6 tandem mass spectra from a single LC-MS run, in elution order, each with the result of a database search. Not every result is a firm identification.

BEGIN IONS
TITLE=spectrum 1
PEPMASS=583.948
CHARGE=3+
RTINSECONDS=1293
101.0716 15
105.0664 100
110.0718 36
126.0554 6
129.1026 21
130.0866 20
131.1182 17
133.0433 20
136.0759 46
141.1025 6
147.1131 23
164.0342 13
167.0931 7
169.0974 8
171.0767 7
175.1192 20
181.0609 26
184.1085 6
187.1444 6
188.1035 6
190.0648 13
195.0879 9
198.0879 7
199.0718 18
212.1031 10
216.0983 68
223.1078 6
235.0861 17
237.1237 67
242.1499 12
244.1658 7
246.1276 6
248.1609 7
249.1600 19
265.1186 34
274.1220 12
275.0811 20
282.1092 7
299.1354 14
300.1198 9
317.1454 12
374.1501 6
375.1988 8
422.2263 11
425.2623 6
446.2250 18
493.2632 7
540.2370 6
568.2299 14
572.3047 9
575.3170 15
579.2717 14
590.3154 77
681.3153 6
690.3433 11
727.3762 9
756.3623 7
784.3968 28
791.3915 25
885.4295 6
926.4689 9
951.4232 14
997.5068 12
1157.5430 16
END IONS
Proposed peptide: SQTYIC[Carbamidomethyl]NVGHPASSTK
Est. probability: 0.75
Measured neutral mass: 1748.822 Da
Matched peaks:
- 101.0716: imm. Q
- 110.0718: imm. H
- 129.1026: y1-H2O+
- 130.0866: y1-NH3+
- 133.0433: imm. C(cam)
- 136.0759: imm. Y
- 141.1025: int. PA-CO
- 147.1131: y1+
- 167.0931: int. GH-CO
- 169.0974: int. PA
- 188.1035: a2+
- 195.0879: int. GH
- 198.0879: b2-H2O+
- 199.0718: b2-NH3+
- 216.0983: b2+
- 237.1237: int. TY-CO
- 246.1276: int. IC[Carbamidomethyl]-CO
- 248.1609: y2+
- 265.1186: int. TY
- 274.1220: int. IC[Carbamidomethyl]
- 275.0811: int. C[Carbamidomethyl]N
- 299.1354: b3-H2O+
- 300.1198: b3-NH3+
- 317.1454: b3+
- 374.1501: int. C[Carbamidomethyl]NV
- 422.2263: y4+
- 493.2632: y5+
- 572.3047: y6-H2O+
- 579.2717: y11++
- 590.3154: y6+
- 727.3762: y7+
- 784.3968: y8+
- 997.5068: y10+
- 1157.5430: y11+

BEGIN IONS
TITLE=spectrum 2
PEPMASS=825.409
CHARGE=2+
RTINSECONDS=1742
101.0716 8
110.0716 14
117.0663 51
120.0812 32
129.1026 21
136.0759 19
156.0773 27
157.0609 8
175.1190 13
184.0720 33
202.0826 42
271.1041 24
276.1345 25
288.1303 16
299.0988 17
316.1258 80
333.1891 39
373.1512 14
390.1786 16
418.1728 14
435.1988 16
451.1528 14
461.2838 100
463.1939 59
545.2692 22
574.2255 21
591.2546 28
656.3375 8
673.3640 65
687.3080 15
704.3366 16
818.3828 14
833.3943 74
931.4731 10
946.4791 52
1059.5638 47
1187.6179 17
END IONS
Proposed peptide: [Carbamidomethyl]-SGNFQLLC[Carbamidomethyl]PDGTRK
Est. probability: 0.65
Measured neutral mass: 1648.803 Da
Matched peaks:
- 101.0716: imm. Q
- 117.0663: a1+
- 120.0812: imm. F
- 129.1026: y1-H2O+
- 184.0720: b2-H2O+
- 202.0826: b2+
- 276.1345: int. FQ
- 288.1303: a3+
- 299.0988: b3-NH3+
- 316.1258: b3+
- 390.1786: int. NFQ
- 435.1988: a4+
- 461.2838: y4+
- 463.1939: b4+
- 574.2255: b5-NH3+
- 591.2546: b5+
- 656.3375: y6-NH3+
- 673.3640: y6+
- 687.3080: b6-NH3+
- 704.3366: b6+
- 833.3943: y7+
- 946.4791: y8+
- 1059.5638: y9+
- 1187.6179: y10+

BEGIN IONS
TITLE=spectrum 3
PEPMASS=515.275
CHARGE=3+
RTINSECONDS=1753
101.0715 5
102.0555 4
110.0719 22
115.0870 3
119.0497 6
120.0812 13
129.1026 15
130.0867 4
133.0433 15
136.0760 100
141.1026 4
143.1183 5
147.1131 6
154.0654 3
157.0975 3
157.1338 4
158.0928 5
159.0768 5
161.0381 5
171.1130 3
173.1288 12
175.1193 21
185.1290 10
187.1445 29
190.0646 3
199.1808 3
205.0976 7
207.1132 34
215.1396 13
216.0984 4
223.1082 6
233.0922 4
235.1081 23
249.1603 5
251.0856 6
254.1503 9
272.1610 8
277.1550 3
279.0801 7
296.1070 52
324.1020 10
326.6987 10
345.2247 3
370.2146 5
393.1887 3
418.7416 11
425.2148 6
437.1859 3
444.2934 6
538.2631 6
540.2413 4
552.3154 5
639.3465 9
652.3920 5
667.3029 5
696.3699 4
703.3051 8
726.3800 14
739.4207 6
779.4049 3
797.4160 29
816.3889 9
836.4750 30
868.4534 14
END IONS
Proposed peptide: C[Carbamidomethyl]YLASIPSHAVVAR
Est. probability: 0.99
Modifications: carbamidomethylation on C1; Bonds covered: 8 of 13; Measured neutral mass: 1542.803 Da; Specificity: one end was not made by the enzyme
Matched peaks:
- 110.0719: imm. H
- 133.0433: a1+
- 136.0760: imm. Y
- 143.1183: int. AV-CO
- 157.1338: int. LA-CO
- 158.0928: y1-NH3+
- 159.0768: int. AS
- 171.1130: int. AV
- 175.1193: y1+
- 185.1290: int. LA
- 249.1603: int. YL-CO
- 254.1503: int. LAS-H2O
- 272.1610: int. LAS
- 277.1550: int. YL
- 296.1070: a2+
- 324.1020: b2+
- 326.6987: y6++
- 345.2247: y3+
- 370.2146: y7++
- 393.1887: int. PSHA
- 418.7416: y8++
- 437.1859: b3+
- 444.2934: y4+
- 652.3920: y6+
- 739.4207: y7+
- 836.4750: y8+

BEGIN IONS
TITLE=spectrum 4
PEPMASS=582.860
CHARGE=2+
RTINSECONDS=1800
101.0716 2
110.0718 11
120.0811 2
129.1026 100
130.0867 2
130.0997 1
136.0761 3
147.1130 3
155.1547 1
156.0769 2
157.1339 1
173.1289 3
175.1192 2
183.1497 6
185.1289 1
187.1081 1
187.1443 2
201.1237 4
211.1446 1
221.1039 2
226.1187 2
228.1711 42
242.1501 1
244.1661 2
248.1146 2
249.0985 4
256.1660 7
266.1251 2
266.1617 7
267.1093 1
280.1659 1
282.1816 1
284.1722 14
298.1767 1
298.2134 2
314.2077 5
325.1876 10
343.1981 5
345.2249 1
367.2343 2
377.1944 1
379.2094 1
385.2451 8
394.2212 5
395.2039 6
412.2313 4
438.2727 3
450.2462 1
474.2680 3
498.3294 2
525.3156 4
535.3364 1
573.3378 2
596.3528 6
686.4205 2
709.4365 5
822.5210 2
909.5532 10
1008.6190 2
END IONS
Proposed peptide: not identified
Measured neutral mass: 1163.705 Da

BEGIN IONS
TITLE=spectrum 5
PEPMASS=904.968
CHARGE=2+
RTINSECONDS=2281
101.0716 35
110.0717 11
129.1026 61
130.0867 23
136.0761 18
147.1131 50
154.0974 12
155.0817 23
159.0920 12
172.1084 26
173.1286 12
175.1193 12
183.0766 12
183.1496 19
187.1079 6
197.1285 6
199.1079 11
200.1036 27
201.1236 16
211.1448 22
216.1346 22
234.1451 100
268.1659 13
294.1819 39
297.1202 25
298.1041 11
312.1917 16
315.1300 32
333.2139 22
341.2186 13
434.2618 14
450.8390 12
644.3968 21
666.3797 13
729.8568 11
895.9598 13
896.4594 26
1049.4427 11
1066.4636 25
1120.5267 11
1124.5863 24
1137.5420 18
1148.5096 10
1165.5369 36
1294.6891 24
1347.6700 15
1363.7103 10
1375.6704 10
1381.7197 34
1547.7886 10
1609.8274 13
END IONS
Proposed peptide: QADLSGITEEVPLTVSK, carrying a sodium ion in place of a proton (+21.982 Da) at an undetermined site
Est. probability: 0.90
Measured neutral mass: 1807.921 Da
Matched peaks:
- 101.0716: a1+
- 129.1026: y1-H2O+
- 130.0867: y1-NH3+
- 147.1131: y1+
- 172.1084: a2+
- 173.1286: int. LS-CO
- 183.0766: b2-NH3+
- 183.1496: int. PL-CO
- 187.1079: int. VS
- 197.1285: int. VP
- 200.1036: b2+
- 201.1236: int. LS
- 211.1448: int. PL
- 216.1346: y2-H2O+
- 234.1451: y2+
- 294.1819: int. PLT-H2O
- 297.1202: b3-H2O+
- 298.1041: b3-NH3+
- 312.1917: int. PLT
- 315.1300: b3+
- 333.2139: y3+
- 434.2618: y4+
- 644.3968: y6+
- 895.9598: precursor-H2O++
- 896.4594: precursor-NH3++
- 1049.4427: b10-NH3+
- 1066.4636: b10+
- 1124.5863: y10+
- 1137.5420: a11+
- 1148.5096: b11-NH3+
- 1165.5369: b11+
- 1294.6891: y12+
- 1347.6700: a13+
- 1363.7103: y13-H2O+
- 1375.6704: b13+
- 1381.7197: y13+
- 1609.8274: y15+

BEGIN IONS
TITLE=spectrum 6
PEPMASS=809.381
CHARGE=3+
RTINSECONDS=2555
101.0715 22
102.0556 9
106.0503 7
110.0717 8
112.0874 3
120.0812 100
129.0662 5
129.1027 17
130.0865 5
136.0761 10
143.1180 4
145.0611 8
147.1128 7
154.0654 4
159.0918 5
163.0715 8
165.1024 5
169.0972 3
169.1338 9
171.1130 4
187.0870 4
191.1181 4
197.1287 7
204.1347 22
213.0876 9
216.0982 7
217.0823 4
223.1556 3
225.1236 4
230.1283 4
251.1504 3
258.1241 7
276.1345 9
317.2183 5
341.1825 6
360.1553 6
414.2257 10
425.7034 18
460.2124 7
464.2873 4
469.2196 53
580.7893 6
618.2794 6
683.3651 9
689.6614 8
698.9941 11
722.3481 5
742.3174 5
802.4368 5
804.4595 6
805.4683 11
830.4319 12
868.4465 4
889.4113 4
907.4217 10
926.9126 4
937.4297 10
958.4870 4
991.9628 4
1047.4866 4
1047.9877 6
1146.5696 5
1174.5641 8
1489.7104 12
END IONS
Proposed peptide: AWRPTAFQSELSDPVELQVAGS, carrying a calcium ion in place of two protons (+37.947 Da) at an undetermined site
Est. probability: 0.90
Measured neutral mass: 2425.121 Da
Matched peaks:
- 101.0715: imm. Q
- 102.0556: imm. E
- 106.0503: y1+
- 112.0874: imm. R-NH3
- 120.0812: imm. F
- 145.0611: y2-H2O+
- 159.0918: imm. W
- 163.0715: y2+
- 216.0982: y3-H2O+
- 230.1283: a2+
- 258.1241: b2+
- 414.2257: b3+
- 683.3651: b6+
- 802.4368: a7+
- 830.4319: b7+
- 926.9126: b16++
- 937.4297: y9+
- 958.4870: b8+
- 1047.4866: b18++
- 1047.9877: b18++ isotope
- 1146.5696: a10+
- 1174.5641: b10+
- 1489.7104: b13+

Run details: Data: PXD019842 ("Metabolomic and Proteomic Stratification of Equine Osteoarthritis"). This one is from Equus caballus. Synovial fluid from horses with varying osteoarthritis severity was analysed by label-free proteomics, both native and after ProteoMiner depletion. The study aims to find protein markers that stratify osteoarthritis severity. The sample: material: synovial fluid; extract: native (no depletion). Proteins were proteolysed with trypsin. Measurements were performed with Q Exactive as the instrument.